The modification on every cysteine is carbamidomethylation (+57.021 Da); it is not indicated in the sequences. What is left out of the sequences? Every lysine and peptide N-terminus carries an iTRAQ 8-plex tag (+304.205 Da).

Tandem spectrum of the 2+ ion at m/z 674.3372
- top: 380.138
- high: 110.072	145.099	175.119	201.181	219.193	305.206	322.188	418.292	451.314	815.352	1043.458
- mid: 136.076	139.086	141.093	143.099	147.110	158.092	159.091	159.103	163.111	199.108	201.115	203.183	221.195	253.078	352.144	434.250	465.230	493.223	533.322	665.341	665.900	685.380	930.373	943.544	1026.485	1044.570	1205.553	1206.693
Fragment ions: y1-NH3 (158.092), y1 (175.119), y2 (322.188), b1 (418.292), b2 (533.322), precursor-H2O²⁺ (665.341), y6 (815.352), y7 (930.373), b6 (1026.485)
First choice: IDCGFEFR, firm, 98%
Theoretical neutral mass: 1346.6596 Da
Error: +0.2 ppm
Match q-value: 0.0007
Residues whose order the peaks leave open: C3-E6

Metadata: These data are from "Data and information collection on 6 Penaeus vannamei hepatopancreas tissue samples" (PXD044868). Taxonomy: Penaeus vannamei. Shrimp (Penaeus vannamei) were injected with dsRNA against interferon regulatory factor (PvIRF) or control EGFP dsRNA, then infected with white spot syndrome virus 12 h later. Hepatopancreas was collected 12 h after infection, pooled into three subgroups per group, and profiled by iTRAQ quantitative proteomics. Recorded for this sample: material: hepatopancreas; treatment: white spot syndrome virus infection; time: 12 h post infection. The protein sample was treated with trypsin for digestion. Run on Q Exactive HF.